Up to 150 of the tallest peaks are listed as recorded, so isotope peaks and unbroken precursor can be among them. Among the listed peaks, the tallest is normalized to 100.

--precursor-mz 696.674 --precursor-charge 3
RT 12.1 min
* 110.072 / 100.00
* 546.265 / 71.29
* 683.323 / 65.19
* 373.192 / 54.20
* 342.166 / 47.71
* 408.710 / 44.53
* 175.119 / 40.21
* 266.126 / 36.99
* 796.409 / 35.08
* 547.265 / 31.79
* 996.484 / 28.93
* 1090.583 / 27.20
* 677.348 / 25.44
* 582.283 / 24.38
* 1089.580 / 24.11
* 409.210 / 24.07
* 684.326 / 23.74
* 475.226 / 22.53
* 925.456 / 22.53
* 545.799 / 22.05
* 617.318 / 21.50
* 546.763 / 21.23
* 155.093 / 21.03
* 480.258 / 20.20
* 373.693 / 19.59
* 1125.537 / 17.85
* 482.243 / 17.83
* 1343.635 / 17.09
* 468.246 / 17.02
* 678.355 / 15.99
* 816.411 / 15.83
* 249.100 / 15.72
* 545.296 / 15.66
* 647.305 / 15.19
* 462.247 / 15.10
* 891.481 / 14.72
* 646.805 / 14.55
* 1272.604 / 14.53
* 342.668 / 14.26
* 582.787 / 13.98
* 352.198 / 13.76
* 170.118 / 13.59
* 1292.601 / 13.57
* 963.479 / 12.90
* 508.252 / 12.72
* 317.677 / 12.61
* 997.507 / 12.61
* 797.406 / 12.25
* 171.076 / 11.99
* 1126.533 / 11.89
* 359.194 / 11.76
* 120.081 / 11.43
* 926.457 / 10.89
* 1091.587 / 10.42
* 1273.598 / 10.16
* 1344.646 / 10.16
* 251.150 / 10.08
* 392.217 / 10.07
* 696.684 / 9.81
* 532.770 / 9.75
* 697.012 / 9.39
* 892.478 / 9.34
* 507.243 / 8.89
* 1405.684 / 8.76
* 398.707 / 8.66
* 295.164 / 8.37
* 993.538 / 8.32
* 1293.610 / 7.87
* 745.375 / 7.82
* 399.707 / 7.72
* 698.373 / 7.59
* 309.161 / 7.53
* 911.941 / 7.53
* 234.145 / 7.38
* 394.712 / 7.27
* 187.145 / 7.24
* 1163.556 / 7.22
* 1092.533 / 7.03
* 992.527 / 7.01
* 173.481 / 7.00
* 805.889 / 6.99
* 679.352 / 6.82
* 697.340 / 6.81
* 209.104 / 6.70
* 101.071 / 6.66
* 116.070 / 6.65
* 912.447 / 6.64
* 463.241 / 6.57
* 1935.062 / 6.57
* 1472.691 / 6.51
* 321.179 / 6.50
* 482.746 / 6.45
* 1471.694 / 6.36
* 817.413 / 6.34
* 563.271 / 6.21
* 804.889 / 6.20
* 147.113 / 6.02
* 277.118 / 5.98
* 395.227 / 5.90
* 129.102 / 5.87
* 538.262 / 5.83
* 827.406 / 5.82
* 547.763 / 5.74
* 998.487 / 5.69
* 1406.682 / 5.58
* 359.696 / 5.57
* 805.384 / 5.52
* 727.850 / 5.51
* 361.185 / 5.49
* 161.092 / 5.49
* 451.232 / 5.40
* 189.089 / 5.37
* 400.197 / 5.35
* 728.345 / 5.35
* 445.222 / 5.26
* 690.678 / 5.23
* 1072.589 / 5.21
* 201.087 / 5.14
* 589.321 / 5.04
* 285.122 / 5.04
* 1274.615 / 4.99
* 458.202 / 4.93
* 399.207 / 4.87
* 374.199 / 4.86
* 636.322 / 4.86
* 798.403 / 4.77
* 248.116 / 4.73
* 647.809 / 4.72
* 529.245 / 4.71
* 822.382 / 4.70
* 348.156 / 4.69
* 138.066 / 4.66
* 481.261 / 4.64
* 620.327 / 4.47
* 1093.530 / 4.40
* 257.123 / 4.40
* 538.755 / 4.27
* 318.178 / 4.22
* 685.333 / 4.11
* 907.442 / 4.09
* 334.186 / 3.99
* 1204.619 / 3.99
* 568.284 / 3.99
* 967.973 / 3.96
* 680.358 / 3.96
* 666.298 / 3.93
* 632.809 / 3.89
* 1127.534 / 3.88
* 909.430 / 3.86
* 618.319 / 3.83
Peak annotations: [(101.071, "immonium Q"), (110.072, "immonium H"), (120.081, "immonium F"), (175.119, "y1"), (201.087, "internal EA"), (209.104, "internal HA"), (248.116, "b2-H2O"), (249.100, "b2-NH3"), (251.150, "internal LH"), (257.123, "internal ANA"), (266.126, "b2"), (277.118, "internal FE"), (309.161, "b4++"), (342.166, "y6++"), (342.668, "y6++ 13C"), (348.156, "internal AFE"), (352.198, "internal K[hydroxyisobutyryl]H"), (361.185, "y3"), (373.192, "b5++"), (373.693, "b5++ 13C"), (374.199, "b5++ 13C2"), (398.707, "y7++"), (399.207, "y7++ 13C"), (400.197, "b6-NH3++"), (408.710, "b6++"), (409.210, "b6++ 13C"), (451.232, "internal AELH"), (458.202, "y4-NH3"), (462.247, "b3-H2O"), (475.226, "y4"), (480.258, "b3"), (481.261, "b3 13C"), (482.243, "b7++"), (482.746, "b7++ 13C"), (529.245, "y5-NH3"), (538.262, "b8-NH3++"), (546.265, "y5"), (547.265, "y5 13C"), (563.271, "y10++"), (582.283, "b9++"), (582.787, "b9++ 13C"), (589.321, "a4"), (617.318, "b4"), (618.319, "b4 13C"), (646.805, "b10++"), (647.305, "b10++ 13C"), (647.809, "b10++ 13C2"), (666.298, "y6-NH3"), (683.323, "y6"), (684.326, "y6 13C"), (685.333, "y6 13C2"), (690.678, "p-H2O+++"), (727.850, "y13-NH3++"), (745.375, "b5"), (796.409, "y7"), (797.406, "y7 13C"), (798.403, "y7 13C2"), (804.889, "y14++"), (805.384, "y14++ 13C"), (805.889, "y14++ 13C2"), (816.411, "b6"), (817.413, "b6 13C"), (907.442, "y8-H2O"), (911.941, "y15++"), (912.447, "y15++ 13C"), (925.456, "y8"), (926.457, "y8 13C"), (963.479, "b7"), (996.484, "y9"), (1092.533, "b8"), (1093.530, "b8 13C"), (1125.537, "y10"), (1126.533, "y10 13C"), (1127.534, "y10 13C2"), (1163.556, "b9"), (1272.604, "y11"), (1273.598, "y11 13C"), (1292.601, "b10"), (1293.610, "b10 13C"), (1343.635, "y12"), (1344.646, "y12 13C"), (1405.684, "b11"), (1406.682, "b11 13C"), (1471.694, "y13"), (1472.691, "y13 13C")]
Top hit: HQK[hydroxyisobutyryl]HQAFEAELHANADR
Confidence in the match: 90%
Runners-up: n/a
Modified residues: hydroxyisobutyrylation on K3
Calculated monoisotopic mass: 2086.9933 Da
Explained intensity: 69%
Bonds covered: 14 of 16
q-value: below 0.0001
Protein's organism: Mus musculus
Observed mass: 2087.000 Da
Order taken from the database: H1-Q2, A15-D16

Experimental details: The sample was taken from Mus musculus. Enzymatic digestion was performed using trypsin. Instrument used: Q Exactive Plus. Fragmentation used: HCD.